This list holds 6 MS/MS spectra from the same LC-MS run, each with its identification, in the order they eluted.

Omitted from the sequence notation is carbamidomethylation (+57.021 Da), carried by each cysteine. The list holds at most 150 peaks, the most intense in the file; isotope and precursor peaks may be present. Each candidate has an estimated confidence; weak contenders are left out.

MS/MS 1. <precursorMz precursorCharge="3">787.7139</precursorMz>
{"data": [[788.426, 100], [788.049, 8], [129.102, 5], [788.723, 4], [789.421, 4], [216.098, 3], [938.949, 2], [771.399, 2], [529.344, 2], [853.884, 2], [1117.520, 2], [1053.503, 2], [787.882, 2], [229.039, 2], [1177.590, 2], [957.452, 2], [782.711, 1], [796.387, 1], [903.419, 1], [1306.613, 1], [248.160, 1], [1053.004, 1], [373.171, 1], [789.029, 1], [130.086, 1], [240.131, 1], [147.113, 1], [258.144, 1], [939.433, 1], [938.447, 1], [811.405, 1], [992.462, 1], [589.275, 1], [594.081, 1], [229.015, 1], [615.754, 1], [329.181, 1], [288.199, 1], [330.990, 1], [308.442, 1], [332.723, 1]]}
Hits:
  KEDIAVN(deam)GEVEGKEEVEQETK | 0.90
Mass error: -1.4 ppm | Intensity explained: 10%
Matched peaks:
129.102	y1-H2O
957.452	b9
248.160	y2
373.171	b3
130.086	y1-NH3
240.131	b2-H2O
147.113	y1
258.144	b2
939.433	b9-H2O
938.447	y17 2+

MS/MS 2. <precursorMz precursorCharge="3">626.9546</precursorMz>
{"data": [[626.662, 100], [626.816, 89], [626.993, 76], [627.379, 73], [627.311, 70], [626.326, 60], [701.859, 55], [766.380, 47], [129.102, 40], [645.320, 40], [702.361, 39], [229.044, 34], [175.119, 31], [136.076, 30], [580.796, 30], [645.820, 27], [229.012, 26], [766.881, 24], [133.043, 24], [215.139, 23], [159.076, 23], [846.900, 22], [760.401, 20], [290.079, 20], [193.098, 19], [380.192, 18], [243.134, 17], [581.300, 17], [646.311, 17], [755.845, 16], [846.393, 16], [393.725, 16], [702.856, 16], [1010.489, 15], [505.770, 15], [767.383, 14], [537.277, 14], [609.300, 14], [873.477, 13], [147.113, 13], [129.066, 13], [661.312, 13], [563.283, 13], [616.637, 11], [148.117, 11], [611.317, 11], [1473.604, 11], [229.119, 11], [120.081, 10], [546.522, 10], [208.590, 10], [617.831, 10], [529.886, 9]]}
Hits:
  DACELESGTEPCVVRR with an M+1 precursor | 0.99
Intensity explained: 31%
Matched peaks:
701.859	y12 2+
766.380	y13 2+
645.320	y11 2+
702.361	y12 2+ M+1
175.119	y1
580.796	y10 2+
645.820	y11 2+ M+1
766.881	y13 2+ M+1
133.043	immonium C(cam)
159.076	a2
846.900	y14 2+ M+1
581.300	y10 2+ M+1
846.393	y14 2+
393.725	y6 2+
767.383	y13 2+ M+2
537.277	y9 2+

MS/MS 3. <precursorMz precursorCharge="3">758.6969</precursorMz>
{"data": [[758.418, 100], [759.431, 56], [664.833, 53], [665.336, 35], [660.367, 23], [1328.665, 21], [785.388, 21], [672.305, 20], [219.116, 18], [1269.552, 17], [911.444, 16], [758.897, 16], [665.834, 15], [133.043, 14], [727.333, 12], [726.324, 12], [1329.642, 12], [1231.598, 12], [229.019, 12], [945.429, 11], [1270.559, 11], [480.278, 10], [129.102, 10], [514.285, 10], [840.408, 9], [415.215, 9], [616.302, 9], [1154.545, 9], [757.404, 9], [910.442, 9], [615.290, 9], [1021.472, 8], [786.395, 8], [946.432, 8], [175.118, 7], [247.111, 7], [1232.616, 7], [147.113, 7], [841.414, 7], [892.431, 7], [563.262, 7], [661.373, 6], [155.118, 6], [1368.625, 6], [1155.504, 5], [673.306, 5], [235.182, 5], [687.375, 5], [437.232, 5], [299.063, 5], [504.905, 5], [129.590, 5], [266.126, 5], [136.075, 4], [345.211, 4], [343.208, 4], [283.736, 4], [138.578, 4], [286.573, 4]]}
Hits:
  HQSYVGLCPPLEETETSPTK with an M+1 precursor | 0.99
Intensity explained: 40%
Matched peaks:
664.833	y12 2+
665.336	y12 2+ M+1
1328.665	y12
785.388	b7
672.305	b6
665.834	y12 2+ M+2
133.043	immonium C(cam)
1231.598	y11
945.429	b8
129.102	y1-H2O
415.215	y4-NH3
616.302	y11 2+
757.404	a7
615.290	b5
1021.472	y9
786.395	b7 M+1
946.432	b8 M+1
147.113	y1
892.431	y8
673.306	b6 M+1
266.126	b2
136.075	immonium Y
345.211	y3

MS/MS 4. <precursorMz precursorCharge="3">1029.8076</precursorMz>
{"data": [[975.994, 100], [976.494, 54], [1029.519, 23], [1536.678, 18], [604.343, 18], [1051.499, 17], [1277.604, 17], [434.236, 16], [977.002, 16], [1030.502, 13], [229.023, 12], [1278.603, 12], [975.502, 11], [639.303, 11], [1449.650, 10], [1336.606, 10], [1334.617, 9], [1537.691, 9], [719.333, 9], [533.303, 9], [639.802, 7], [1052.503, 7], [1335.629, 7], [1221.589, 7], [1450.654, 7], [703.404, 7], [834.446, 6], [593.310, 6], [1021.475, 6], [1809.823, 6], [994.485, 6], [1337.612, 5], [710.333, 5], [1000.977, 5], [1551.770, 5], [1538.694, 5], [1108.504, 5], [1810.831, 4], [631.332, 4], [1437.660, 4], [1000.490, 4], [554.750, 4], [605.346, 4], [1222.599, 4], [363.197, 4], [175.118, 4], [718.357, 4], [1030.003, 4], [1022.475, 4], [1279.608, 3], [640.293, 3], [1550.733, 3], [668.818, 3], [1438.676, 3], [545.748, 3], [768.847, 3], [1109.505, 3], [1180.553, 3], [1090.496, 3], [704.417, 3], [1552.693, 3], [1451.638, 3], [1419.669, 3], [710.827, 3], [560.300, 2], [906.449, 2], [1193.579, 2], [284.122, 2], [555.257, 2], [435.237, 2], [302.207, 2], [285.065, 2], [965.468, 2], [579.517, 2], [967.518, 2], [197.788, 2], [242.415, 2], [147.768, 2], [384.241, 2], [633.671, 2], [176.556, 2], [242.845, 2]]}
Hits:
  FRGAGAASSTDSLDTLSN(deam)GPEGCMVAVATSR with an M+1 precursor | 0.90
Intensity explained: 53%
Matched peaks:
1536.678	y15
604.343	y6
1051.499	y10
1277.604	y12
434.236	y4
1278.603	y12 M+1
639.303	y12 2+
1449.650	y14
1336.606	b14
1334.617	y13
1537.691	y15 M+1
719.333	b15 2+
533.303	y5
639.802	y12 2+ M+1
1052.503	y10 M+1
1335.629	y13 M+1
1221.589	b13
1450.654	y14 M+1
703.404	y7
834.446	y8
1021.475	b11
1809.823	b19
994.485	y9
1337.612	b14 M+1
710.333	b15-H2O 2+
1538.694	y15 M+2
1108.504	b12
1810.831	b19 M+1
631.332	b7
1437.660	b15
554.750	b12 2+
605.346	y6 M+1
1222.599	b13 M+1
363.197	y3
175.118	y1
718.357	b8
1022.475	b11 M+1
1279.608	y12 M+2
1550.733	b16
668.818	b14 2+
545.748	b12-H2O 2+
768.847	y15 2+
1109.505	b12 M+1
1180.553	y11
1090.496	b12-H2O
1419.669	b15-H2O
560.300	b6
906.449	b10
284.122	int. GPE
555.257	b12 2+ M+1
435.237	y4 M+1

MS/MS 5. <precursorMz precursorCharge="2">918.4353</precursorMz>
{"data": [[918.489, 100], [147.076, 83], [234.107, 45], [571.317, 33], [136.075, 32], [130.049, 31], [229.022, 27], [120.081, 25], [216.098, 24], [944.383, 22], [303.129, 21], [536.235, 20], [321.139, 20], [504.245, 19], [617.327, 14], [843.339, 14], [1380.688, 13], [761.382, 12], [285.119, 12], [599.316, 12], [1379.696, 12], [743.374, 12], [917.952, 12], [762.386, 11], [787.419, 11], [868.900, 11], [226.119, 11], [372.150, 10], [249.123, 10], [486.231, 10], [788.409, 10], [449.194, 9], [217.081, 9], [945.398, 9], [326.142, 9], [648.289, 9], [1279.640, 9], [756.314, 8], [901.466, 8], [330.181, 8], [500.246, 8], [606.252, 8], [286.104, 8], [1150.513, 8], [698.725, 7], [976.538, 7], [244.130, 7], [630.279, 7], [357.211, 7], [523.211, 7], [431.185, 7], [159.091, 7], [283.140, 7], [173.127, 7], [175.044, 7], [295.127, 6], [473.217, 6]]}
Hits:
  LSFTSVGSITSGYSQSSQ | 0.90
Mass error: -1.3 ppm | Intensity explained: 51% | Termini: one end was not made by the enzyme
Matched peaks:
147.076	y1
234.107	y2
136.075	immonium Y
130.049	y1-NH3
120.081	immonium F
216.098	y2-H2O
944.383	y9
303.129	y3-H2O
536.235	y5
321.139	y3
617.327	b6-H2O
843.339	y8
761.382	b8-H2O
762.386	b8-H2O M+1
226.119	int. SVG-H2O
249.123	int. FT
449.194	y4
217.081	y2-NH3
756.314	y7
330.181	b3-H2O
244.130	int. SVG
357.211	int. VGSI
431.185	y4-H2O
173.127	a2

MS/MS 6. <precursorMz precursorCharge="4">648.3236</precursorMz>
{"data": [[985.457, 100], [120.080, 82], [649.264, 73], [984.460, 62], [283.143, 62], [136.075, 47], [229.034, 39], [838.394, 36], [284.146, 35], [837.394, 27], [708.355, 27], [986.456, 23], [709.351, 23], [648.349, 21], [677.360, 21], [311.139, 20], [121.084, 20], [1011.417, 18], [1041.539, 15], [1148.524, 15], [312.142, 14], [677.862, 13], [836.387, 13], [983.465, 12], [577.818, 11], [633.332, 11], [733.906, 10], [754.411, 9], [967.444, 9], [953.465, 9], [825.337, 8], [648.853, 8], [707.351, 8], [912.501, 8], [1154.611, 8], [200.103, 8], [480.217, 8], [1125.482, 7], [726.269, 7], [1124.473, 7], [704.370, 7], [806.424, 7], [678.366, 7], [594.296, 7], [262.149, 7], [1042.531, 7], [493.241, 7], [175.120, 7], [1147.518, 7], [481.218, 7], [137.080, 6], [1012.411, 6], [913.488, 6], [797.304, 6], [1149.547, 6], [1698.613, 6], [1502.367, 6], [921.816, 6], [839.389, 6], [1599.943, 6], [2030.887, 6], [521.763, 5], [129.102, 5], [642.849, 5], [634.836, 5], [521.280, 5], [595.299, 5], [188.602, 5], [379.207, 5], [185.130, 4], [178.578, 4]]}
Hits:
  SNHEEEVADLLAQIQ(deam)ASHITVER | 0.85
Mass error: -0.7 ppm | Intensity explained: 15%
Matched peaks:
677.360	y12 2+
1011.417	b9
1041.539	y9
677.862	y12 2+ M+1
577.818	y10 2+
633.332	y11-NH3 2+
733.906	y13 2+
754.411	y6
825.337	b7
912.501	y8
1154.611	y10
1125.482	b10 M+1
726.269	b6
1124.473	b10
678.366	y12 2+ M+2
175.120	y1
521.280	y9 2+

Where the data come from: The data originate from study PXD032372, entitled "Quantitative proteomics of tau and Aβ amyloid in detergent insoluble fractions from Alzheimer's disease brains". This one is from Homo sapiens. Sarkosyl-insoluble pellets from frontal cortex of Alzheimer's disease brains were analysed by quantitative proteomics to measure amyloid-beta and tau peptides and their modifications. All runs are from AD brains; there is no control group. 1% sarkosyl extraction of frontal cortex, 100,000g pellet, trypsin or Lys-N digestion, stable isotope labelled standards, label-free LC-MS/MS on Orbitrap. Recorded for this sample: material: frontal cortex; clinical group: Alzheimer's disease. The proteins were cleaved with trypsin. MS/MS on Orbitrap Eclipse, fragmentation by HCD.